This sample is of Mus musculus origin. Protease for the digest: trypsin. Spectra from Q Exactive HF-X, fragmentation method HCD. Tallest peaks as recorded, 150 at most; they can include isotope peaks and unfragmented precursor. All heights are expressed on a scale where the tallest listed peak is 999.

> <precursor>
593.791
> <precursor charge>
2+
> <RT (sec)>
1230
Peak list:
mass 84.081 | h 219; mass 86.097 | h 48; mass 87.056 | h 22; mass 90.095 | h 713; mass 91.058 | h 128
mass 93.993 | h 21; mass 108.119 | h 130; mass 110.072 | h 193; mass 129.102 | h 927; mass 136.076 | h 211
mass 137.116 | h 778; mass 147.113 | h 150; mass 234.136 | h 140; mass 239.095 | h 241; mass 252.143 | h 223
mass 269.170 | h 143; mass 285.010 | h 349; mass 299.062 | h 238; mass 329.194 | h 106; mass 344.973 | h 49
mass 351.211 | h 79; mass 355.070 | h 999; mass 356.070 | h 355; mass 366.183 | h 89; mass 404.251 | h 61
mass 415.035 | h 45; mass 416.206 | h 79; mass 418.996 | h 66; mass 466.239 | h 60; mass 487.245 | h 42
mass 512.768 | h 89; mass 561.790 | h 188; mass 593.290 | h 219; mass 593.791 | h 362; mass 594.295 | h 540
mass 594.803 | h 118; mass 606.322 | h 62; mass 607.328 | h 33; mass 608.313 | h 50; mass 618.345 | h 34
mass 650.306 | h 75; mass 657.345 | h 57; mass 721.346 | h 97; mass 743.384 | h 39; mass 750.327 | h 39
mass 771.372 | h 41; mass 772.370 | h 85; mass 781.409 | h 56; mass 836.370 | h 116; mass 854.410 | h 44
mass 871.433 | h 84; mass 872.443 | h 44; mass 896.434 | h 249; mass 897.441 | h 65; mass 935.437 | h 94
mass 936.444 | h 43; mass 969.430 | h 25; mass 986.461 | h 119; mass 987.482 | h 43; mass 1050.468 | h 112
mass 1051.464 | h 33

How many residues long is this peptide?
10 amino acid residues.

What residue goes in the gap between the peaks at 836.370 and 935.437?
A residue mass of 99.068, that of valine (V), matches the observed gap of 99.067.

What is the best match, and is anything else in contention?
K[+8.0142]DVDAAYM[+15.9949]NK[+8.0142] (0.99)

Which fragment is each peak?
87.056 imm(N), 136.076 imm(Y), 137.116 y1-H2O, 234.136 b2-H2O, 252.143 b2, 269.170 y2, 351.211 b3, 416.206 y3, 466.239 b4, 561.790 p-CH4SO++, 593.791 p++, 608.313 b6, 650.306 y5, 657.345 y6-CH4SO, 721.346 y6, 743.384 a7, 771.372 b7, 772.370 y7-CH4SO, 836.370 y7, 854.410 b8-CH4SO, 935.437 y8, 936.444 y8 iso1, 986.461 y9-CH4SO, 1050.468 y9, 1051.464 y9 iso1

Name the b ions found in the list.
b2, b3, b4, b6 and b7.

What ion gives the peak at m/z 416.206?
Identity of m/z 416.206: y3 - the last 3 residues (MNK), charge 1+.

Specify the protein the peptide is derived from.
Keratin, type II cytoskeletal 5 (Krt5, Q922U2), residues 271 to 280; it is shared, with other genes numbering 6.